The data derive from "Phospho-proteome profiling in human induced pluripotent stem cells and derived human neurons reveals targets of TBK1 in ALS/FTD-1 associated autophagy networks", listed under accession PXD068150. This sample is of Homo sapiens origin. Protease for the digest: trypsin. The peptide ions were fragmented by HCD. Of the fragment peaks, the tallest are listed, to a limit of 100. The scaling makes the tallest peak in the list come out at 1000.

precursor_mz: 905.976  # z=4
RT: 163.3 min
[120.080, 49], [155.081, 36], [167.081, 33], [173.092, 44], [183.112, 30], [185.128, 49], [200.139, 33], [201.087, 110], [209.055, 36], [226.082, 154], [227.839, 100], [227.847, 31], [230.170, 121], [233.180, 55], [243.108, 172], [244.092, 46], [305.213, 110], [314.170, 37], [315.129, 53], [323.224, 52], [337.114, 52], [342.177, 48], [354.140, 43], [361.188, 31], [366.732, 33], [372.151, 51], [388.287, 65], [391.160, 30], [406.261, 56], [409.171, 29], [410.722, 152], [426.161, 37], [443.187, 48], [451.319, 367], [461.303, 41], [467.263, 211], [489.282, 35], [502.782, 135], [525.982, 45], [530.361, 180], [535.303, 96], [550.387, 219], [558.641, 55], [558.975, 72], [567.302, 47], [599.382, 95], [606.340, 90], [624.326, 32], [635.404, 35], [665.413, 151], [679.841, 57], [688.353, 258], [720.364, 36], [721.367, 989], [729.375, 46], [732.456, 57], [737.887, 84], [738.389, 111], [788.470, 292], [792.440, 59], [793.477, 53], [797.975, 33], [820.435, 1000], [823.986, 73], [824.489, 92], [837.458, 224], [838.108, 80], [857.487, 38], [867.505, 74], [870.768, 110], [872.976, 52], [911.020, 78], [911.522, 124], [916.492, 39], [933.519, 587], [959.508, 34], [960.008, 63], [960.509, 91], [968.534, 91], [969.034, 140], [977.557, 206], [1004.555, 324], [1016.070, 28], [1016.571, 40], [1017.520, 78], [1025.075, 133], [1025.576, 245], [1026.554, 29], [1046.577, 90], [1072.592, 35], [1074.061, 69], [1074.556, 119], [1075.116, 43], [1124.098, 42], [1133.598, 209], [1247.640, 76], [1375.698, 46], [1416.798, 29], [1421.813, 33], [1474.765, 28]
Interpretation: (tmtpro)-TEADVLAENQVLDSSAPK(tmtpro)S(ph)PSQDVK(tmtpro)
Posterior probability: 99%
Modified residues: a TMTpro tag on the N-terminus, a TMTpro tag on K18, phosphorylation on S19 and a TMTpro tag on K25 | Molecular formula: C134[13C]21H258N33[15N]6O56P | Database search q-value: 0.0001 | From protein: FMR1-interacting protein NUFIP1 (NUFIP1, Q9UHK0) | Protein's organism: Homo sapiens | Precursor neutral mass: 3619.875 Da
Marked peaks: internal-EA-CO 173.092, internal-LA 185.128, internal-EA 201.087, internal-EN-H2O 226.082, internal-NQ 243.108, internal-EN 244.092, tag ion 305.213, internal-LAE 314.170, internal-AEN 315.129, internal-NQV 342.177, internal-ENQ-H2O 354.140, internal-ENQ 372.151, b1+ 406.261, internal-AENQ 443.187, y1+ 451.319, y6++ 489.282, internal-PK(tmtpro) 530.361, b2+ 535.303, y2+ 550.387, y9+++ 558.641, y9+++ isotope 558.975, b3+ 606.340, y3+ 665.413, b4+ 721.367, y9-H3PO4++ 788.470, a5+ 792.440, y4+ 793.477, b5+ 820.435, y10-H3PO4++ 823.986, y10-H3PO4++ isotope 824.489, y9++ 837.458, y11-H3PO4++ 867.505, y10++ 872.976, y12-H3PO4++ 911.020, y12-H3PO4++ isotope 911.522, y11++ 916.492, b6+ 933.519, y12++ 960.008, y12++ isotope 960.509, y13-H3PO4++ 968.534, y13-H3PO4++ isotope 969.034, y6+ 977.557, b7+ 1004.555, y13++ 1017.520, y14-H3PO4++ 1025.075, y14-H3PO4++ isotope 1025.576, y7-H3PO4+ 1046.577, y14++ 1074.061, y14++ isotope 1074.556, b8+ 1133.598, b9+ 1247.640, b10+ 1375.698, b11+ 1474.765